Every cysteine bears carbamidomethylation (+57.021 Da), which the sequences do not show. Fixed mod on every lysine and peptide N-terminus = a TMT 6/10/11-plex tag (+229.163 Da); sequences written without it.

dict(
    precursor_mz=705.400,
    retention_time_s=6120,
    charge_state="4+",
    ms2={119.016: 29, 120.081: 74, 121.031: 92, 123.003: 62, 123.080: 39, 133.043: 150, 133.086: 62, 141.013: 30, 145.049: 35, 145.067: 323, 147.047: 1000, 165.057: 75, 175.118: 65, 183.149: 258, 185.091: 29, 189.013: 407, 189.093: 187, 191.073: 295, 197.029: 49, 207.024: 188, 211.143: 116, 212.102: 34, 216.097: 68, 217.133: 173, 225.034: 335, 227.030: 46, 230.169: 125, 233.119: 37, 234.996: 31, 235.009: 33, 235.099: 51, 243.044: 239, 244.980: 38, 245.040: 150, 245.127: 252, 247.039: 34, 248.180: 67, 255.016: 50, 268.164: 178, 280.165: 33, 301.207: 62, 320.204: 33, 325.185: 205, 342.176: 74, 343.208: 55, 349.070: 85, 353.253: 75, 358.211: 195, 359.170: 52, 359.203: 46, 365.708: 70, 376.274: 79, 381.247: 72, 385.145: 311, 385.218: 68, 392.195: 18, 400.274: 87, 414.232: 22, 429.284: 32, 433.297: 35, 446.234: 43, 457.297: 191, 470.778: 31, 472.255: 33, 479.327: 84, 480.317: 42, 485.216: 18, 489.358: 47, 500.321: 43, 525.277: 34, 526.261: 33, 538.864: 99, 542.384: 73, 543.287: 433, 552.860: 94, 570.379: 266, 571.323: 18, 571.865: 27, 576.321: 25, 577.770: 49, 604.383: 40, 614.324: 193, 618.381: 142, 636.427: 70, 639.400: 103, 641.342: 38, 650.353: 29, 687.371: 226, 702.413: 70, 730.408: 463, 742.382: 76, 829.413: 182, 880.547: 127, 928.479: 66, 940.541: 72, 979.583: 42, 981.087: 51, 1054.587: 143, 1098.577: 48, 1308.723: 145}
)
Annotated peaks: y1+ +R (175.118), y3+ +PS (359.203), y4+ +S (446.234), y5+ +P (543.287), y6+ +A (614.324), y7+ +Q (742.382), y8+ +S (829.413), y9+ +V (928.479), y11+ +GL (1098.577), y13+ +PL (1308.723), b1+ +A (301.207), b2+ +V (400.274), b3+ +G (457.297), b4+ +I (570.379), b5+ +C (730.408), b7+ +PL (940.541), b8+ +N (1054.587), y3-NH3+ (342.176), y5-H2O+ (525.277), y5-NH3+ (526.261), a4+ (542.384), a5+ (702.413), int. PLG (268.164), int. PLN (325.185), int. PFL (358.211), int. NPF (359.170), int. PLGL (381.247), int. LNPF (472.255), int. PLGLV (480.317), int. CPLN (485.216), immonium F (120.081), immonium C(cam) (133.043), tag ion (230.169)
Match: AVGICPLNPFLVPLGLVSQAPSPSR
Estimated confidence: firm, 99%
Modifications: only the fixed ones
Bonds covered: 17 of 24
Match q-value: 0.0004
Observed mass: 2817.571 Da

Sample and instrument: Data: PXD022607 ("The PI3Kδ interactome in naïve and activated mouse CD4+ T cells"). The sample was taken from Mus musculus. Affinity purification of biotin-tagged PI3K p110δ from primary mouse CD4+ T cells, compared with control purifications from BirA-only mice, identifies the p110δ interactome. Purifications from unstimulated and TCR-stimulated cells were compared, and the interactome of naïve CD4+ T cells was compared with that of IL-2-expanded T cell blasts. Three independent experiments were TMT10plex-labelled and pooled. Sample conditions: material: CD4+ T cell blasts; extract: streptavidin affinity purification; mixed: p110δ-AviTag vs control pull-down, unstimulated vs TCR-stimulated. Cleavage enzyme: trypsin. Fragment spectra were generated by HCD and measured on Q Exactive Plus.